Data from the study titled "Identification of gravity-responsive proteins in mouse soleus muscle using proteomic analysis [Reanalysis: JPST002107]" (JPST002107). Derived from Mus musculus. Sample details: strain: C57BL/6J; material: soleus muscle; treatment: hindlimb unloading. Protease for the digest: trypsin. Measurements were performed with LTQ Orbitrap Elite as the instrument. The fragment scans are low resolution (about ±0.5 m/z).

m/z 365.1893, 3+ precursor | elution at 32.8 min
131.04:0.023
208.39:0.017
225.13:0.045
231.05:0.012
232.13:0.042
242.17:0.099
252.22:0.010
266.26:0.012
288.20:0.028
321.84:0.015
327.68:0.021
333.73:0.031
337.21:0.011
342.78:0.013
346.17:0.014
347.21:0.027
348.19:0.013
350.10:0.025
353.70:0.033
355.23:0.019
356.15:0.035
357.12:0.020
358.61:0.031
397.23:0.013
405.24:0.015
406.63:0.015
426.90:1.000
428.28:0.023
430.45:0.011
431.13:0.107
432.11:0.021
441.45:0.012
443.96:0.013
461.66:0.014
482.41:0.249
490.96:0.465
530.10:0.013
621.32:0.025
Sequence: IQWYRDGR
P(correct): 99%
Mass error: -0.4 ppm; Backbone bonds with an ion: 5 of 7; From protein: Myomesin-3 (Myom3, A2ABU4); Position in protein: 305-312; Species: Mus musculus; Measured neutral mass: 1092.546 Da; Stretches of unproven order: Y4-R5, G7-R8
Fragment matches: y2 = 232.13, y3 = 347.21, y5++ = 333.73, y6++ = 426.90, y7++ = 490.96, y7+++ = 327.68, b2 = 242.17, b3 = 428.28, b2-NH3 = 225.13